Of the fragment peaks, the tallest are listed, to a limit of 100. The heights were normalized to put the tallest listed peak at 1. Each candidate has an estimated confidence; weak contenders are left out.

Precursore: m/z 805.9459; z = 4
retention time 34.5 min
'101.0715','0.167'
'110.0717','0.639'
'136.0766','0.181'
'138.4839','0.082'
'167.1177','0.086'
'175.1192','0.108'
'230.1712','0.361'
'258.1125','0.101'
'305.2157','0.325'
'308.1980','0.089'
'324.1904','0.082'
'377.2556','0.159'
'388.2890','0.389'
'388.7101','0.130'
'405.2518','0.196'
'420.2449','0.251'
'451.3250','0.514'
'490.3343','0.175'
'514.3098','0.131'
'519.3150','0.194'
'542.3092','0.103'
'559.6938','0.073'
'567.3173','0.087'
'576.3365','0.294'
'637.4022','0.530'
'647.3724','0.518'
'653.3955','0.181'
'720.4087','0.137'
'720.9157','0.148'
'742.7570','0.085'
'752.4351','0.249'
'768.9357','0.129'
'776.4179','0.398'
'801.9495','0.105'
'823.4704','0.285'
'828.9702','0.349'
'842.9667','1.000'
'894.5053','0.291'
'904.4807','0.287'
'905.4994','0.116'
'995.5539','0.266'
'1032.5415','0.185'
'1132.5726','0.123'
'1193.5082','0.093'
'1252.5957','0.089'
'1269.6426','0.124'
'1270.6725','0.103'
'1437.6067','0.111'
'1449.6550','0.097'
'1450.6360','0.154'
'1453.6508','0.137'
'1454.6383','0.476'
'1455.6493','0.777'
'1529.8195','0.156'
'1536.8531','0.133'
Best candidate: [+304.2071]-DVGAEQQYGK[+304.2071]PPPLHTAADWK[+304.2071], probability 0.99
Modifications: a TMTpro tag on the N-terminus, a TMTpro tag on K10 and a TMTpro tag on K21
Error: +1.4 ppm
Protein: A-kinase anchor protein 6 (Akap6, Q2VEB4)
Position in protein: 47-67
Fragment matches: immonium Q at 101.0715, immonium H at 110.0717, immonium Y at 136.0766, EQ internal at 258.1125, tag ion at 305.2157, PPL internal at 308.1980, PPPL internal at 405.2518, b1 at 420.2449, y1 at 451.3250, GK[+304.2071] internal at 490.3343, b2 at 519.3150, PPPLH internal at 542.3092, b3 at 576.3365, y2 at 637.4022, b4 at 647.3724, YGK[+304.2071] internal at 653.3955, y10^2+ at 720.4087, y10^2+ M+1 at 720.9157, b15^3+ at 742.7570, y3 at 752.4351, y11^2+ at 768.9357, b5 at 776.4179, y4 at 823.4704, b10^2+ at 842.9667, y5 at 894.5053, b6 at 904.4807, y6 at 995.5539, b7 at 1032.5415, y11 at 1536.8531

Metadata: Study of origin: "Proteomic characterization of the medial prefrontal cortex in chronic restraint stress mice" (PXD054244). The sample analysed here came from Mus musculus. Chronic restraint stress was used to model depression in mice, and proteins of the medial prefrontal cortex were compared between stressed and control mice by TMT-labelled quantitative proteomics. Differential proteins were analysed for functional enrichment, pointing to synaptic function, autophagy and Wnt2b/beta-catenin signalling. The sample: material: medial prefrontal cortex. Protein cleavage by trypsin. Analysis was carried out on Orbitrap Fusion Lumos.